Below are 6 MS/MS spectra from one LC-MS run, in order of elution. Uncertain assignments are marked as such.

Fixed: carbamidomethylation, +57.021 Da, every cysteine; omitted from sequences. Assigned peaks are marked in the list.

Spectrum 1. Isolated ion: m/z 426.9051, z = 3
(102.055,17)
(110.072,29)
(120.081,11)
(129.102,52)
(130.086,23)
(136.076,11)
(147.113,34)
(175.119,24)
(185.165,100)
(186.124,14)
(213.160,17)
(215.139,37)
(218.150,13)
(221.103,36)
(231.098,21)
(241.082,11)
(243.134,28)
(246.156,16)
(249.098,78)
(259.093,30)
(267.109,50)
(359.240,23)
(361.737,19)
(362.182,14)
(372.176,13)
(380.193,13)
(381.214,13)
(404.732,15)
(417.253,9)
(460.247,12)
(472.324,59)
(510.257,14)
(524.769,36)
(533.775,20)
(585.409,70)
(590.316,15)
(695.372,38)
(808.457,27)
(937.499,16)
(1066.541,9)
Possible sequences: no peptide assigned

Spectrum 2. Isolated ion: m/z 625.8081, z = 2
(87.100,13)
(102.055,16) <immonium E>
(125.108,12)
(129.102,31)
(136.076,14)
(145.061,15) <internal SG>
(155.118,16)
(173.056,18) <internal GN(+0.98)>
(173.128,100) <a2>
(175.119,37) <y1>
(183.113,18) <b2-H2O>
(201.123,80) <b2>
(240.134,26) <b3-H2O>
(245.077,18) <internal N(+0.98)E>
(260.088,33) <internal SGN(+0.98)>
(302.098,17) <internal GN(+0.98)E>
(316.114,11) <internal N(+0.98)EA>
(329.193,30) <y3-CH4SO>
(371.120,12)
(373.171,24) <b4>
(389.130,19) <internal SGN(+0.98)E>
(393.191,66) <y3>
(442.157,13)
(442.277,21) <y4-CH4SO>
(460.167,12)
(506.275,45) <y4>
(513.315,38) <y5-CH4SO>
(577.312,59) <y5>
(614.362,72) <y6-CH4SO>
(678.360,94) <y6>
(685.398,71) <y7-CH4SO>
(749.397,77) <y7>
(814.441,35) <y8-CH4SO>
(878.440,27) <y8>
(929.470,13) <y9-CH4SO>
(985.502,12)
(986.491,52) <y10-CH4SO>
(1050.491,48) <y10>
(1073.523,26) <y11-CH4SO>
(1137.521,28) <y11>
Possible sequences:
1. LSGN(+0.98)EATAIAM(+15.99)R [confident]
Modifications: deamidation on N4 and oxidation on M11
Elemental formula: C50H87N15O20S
Mass error: +3.5 ppm
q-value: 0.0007
Stretches of unproven order: G3-N4, A10-M11

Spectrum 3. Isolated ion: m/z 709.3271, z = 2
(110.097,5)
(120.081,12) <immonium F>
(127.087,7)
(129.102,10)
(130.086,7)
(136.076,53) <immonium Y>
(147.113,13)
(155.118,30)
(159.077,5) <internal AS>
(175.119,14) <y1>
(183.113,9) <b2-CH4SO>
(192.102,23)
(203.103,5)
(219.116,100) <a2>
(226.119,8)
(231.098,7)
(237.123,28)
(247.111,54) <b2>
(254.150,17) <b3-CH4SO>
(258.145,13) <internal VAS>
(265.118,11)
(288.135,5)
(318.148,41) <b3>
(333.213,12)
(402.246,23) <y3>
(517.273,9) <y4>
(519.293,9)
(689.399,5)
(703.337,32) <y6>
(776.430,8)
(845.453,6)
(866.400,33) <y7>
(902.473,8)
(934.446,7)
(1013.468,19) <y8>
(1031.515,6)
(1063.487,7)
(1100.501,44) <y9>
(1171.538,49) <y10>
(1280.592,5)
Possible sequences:
1. M(+15.99)VASFYGEDNIR [leaning]

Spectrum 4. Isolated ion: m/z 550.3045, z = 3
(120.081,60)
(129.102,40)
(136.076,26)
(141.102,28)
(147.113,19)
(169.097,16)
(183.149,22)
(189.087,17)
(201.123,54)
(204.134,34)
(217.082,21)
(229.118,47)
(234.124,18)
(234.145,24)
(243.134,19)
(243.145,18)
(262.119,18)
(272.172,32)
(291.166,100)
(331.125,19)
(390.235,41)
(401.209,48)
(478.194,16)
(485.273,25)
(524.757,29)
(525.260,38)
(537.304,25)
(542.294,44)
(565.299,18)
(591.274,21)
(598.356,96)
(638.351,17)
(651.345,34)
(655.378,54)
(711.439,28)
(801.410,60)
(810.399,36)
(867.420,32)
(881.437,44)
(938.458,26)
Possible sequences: no confident match

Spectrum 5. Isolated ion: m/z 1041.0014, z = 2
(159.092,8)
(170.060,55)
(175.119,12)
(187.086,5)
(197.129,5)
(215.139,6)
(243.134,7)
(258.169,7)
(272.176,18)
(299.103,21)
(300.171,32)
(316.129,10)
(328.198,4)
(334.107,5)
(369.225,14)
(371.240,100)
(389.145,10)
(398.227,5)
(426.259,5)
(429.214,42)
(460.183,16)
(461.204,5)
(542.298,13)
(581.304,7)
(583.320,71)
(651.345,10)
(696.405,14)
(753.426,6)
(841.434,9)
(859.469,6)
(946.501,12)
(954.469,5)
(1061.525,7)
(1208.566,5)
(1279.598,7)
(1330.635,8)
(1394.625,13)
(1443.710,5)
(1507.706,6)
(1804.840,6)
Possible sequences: not identified

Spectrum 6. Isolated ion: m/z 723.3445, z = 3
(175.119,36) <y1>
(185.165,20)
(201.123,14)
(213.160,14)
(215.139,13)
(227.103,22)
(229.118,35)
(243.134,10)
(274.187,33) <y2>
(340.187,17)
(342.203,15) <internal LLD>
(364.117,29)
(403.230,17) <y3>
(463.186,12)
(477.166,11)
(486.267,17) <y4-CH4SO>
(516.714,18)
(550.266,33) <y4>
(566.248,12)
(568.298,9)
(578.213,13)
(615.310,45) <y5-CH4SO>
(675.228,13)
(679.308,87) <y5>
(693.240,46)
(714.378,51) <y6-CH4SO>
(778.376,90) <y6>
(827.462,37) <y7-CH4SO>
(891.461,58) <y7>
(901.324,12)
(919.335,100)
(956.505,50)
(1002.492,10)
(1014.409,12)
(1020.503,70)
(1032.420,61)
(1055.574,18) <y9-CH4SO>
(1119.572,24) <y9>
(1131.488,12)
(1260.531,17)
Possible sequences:
1. VDMVDDEELLDLVEM(+15.99)EVR at M+3 [fairly confident]
Modifications: oxidation on M15
Elemental formula: C90H149N21O36S2
Stretches of unproven order: V1-L9, L10-D11

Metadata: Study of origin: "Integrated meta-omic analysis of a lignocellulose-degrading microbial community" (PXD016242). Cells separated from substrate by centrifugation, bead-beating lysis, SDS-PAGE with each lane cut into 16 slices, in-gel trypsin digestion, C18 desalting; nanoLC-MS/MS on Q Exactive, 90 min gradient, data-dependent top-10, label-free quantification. Experimental condition: organism: SEM1b microbial consortium (Ruminiclostridium thermocellum, Coprothermobacter proteolyticus, Methanothermobacter thermautotrophicus and others); material: cells from culture; medium: spruce cellulose medium; time: 38 h. Protease for the digest: trypsin. How were the spectra acquired? On Q Exactive, using HCD.